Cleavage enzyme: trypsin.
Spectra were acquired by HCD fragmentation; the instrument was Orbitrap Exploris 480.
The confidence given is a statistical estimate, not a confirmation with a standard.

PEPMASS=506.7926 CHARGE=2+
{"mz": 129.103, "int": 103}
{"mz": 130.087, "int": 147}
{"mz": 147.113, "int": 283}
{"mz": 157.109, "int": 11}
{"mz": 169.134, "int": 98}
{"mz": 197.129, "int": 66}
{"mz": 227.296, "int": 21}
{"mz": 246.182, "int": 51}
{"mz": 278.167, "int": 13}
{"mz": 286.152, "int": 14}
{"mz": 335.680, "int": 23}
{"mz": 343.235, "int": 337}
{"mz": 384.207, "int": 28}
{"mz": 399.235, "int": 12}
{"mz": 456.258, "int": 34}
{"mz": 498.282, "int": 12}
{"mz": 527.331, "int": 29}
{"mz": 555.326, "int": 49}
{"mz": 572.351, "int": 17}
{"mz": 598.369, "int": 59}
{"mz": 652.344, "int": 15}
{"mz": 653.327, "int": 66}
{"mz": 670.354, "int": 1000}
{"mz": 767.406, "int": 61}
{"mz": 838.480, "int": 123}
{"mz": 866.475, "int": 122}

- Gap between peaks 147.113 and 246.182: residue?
  With a residue mass of 99.068, valine (V) matches the gap of 99.069.

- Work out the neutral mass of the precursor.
  The value is 1011.571 Da, the product of (m/z − 1.00728) and 2.

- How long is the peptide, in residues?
  Residue count: 9.

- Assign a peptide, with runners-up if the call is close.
  REIGVDPVK
Confidence: confident

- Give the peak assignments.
  670.354 -> b6; 343.235 -> y3; 147.113 -> y1; 130.087 -> y1-NH3; 838.480 -> a8; 866.475 -> b8; 129.103 -> y1-H2O; 169.134 -> PV-CO internal; 197.129 -> PV internal; 653.327 -> b6-NH3; 767.406 -> b7; 246.182 -> y2; 555.326 -> b5; 456.258 -> b4; 527.331 -> a5; 384.207 -> b7²⁺; 335.680 -> b6²⁺; 652.344 -> b6-H2O; 286.152 -> b2; 278.167 -> b5²⁺; 399.235 -> b3; 498.282 -> precursor-NH3²⁺

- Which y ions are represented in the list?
  y1, y2 and y3.

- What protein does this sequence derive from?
  Nucleolar protein (At1g63810, Q0WVM5), residues 706 to 714; number of other genes with the same peptide: 4.